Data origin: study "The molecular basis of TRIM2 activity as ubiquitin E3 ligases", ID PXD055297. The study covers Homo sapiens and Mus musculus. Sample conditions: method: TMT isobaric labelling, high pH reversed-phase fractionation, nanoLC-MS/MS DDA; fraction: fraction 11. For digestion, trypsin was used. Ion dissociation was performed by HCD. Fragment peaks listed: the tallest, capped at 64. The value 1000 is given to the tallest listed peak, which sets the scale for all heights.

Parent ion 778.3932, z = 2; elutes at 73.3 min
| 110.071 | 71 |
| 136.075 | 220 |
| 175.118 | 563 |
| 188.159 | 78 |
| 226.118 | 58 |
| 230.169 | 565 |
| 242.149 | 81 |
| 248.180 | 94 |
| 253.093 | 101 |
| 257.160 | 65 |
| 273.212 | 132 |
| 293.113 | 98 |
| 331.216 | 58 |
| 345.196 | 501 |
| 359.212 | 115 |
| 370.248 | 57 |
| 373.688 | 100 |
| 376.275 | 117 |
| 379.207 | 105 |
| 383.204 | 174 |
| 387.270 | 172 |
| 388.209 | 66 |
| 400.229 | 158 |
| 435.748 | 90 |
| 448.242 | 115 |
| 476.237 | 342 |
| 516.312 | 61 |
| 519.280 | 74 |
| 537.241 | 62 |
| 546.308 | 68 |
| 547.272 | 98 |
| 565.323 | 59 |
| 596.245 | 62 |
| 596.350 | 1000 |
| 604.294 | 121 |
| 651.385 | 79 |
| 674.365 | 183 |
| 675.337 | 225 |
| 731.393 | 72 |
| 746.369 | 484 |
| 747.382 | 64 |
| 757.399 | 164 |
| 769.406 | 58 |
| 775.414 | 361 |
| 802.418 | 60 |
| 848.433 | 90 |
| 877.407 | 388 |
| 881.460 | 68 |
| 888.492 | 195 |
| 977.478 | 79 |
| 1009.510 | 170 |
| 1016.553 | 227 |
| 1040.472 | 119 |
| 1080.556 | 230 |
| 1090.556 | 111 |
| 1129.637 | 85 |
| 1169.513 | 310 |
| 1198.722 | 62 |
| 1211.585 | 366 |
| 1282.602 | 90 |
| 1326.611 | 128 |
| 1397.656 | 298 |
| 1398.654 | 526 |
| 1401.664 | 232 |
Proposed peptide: (tmt)-DMAGAAMYELVR [99%]
Mods: a TMT 6/10/11-plex tag on the N-terminus | Explained intensity: 48% | Backbone bonds with an ion: 11 of 11 | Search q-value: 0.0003 | Residues whose order the peaks leave open: none
Marked peaks: 230.169 whole tag, 175.118 y1+, 345.196 b1+, 746.369 b6+, 877.407 b7+, 1211.585 y11+, 476.237 b2+, 1169.513 b9+, 1080.556 y10+, 675.337 b5+, 136.075 immonium Y, 387.270 y3+, 1009.510 y9+, 604.294 b4+, 1040.472 b8+, 448.242 a2+, 547.272 b3+, 293.113 internal YE, 1282.602 b10+, 519.280 a3+, 881.460 y7+, 257.160 y2-NH3+, 516.312 y4+, 370.248 y3-NH3+